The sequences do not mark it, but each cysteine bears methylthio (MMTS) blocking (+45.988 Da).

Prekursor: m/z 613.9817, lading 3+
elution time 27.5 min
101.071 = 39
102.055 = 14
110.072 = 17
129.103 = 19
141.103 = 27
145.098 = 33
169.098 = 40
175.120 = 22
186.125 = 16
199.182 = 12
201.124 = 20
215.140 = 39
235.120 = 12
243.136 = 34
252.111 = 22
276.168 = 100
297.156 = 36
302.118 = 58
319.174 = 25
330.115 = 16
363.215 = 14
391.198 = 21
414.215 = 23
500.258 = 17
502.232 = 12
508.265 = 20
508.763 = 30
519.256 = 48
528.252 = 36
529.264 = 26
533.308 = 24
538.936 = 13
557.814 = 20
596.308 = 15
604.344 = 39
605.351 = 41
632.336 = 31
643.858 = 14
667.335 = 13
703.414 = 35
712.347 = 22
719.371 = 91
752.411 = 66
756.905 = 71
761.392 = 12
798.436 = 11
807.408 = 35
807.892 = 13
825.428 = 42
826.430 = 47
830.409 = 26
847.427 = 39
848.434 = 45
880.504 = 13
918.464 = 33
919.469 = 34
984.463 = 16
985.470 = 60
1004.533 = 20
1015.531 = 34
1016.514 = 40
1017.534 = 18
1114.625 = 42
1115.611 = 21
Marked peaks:
ion	m/z
Imm-Q	101.07
Imm-H	110.07
y1	175.12
y2	276.17
internal PAQ	297.16
y3	391.20
b3	414.22
y4-NH3	502.23
y9 2+	508.27
y4	519.26
b4	528.25
y5	632.34
b6	712.35
y6	719.37
b7-H2O	807.41
b7	825.43
y7-NH3	830.41
y7	847.43
y8	918.46
y8 iso1	919.47
y9	1015.53
Assignment: LYHNPSLPAQSIQDTR, near certain, 99%
Mods: none
Formula: C80H126N24O26
Calculated monoisotopic mass: 1838.9275 Da
Mass error: -2.3 ppm
Matched intensity: 39%
Bonds covered: 12 of 15
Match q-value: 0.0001
From protein: Carboxylic acid transporter protein homolog (JEN1, P36035)
Taxon: Saccharomyces cerevisiae
Stretches of unproven order: L1-H3, P5-S6

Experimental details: The sample was obtained from Saccharomyces cerevisiae. The protein sample was treated with trypsin for digestion.